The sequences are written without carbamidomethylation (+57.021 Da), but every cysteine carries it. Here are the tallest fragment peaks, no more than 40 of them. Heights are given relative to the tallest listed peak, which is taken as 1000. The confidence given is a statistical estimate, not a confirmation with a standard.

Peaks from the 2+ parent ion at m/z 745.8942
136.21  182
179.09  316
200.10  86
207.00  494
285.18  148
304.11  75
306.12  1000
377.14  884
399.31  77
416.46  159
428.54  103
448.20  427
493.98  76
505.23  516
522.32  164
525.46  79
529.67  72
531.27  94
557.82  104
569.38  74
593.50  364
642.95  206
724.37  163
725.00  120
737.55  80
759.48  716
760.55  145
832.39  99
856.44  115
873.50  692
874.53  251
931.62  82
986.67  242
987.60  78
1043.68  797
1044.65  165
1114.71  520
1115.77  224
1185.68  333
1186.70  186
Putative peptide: [Carbamyl]-YVAAGINPMDLKR
Posterior probability: 90%
Calculated mass: 1489.7711 Da; Precursor error: +1.8 ppm; Share of listed intensity explained: 91%; Bond coverage: 9 of 12; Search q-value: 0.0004; Precursor neutral mass: 1489.774 Da; Stretches of unproven order: P8-M9, L11-R13
Ion assignments:
306.12	b_2
377.14	b_3
1043.68	y_9
759.48	y_6
873.50	y_7
1114.71	y_10
505.23	b_5
207.00	b_1
448.20	b_4
593.50	y_11++
1185.68	y_11
179.09	a_1
874.53	y_7 iso1
986.67	y_8
1115.77	y_10 iso1
642.95	y_12++
1186.70	y_11 iso1
136.21	imm. Y
1044.65	y_9 iso1
522.32	y_9++
416.46	y_3
285.18	y_2-H2O
760.55	y_6 iso1
856.44	y_7-NH3
557.82	y_10++
428.54	y_7-H2O++
531.27	y_4
987.60	y_8 iso1
399.31	y_3-NH3
493.98	y_8++

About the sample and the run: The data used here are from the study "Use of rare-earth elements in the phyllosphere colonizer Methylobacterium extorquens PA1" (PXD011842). The biological material was derived from Methylorubrum extorquens PA1. The peptides result from digestion with trypsin. Fragmentation by HCD; spectra measured on Orbitrap Fusion. Low-resolution MS/MS; allow 0.5 m/z on fragment masses.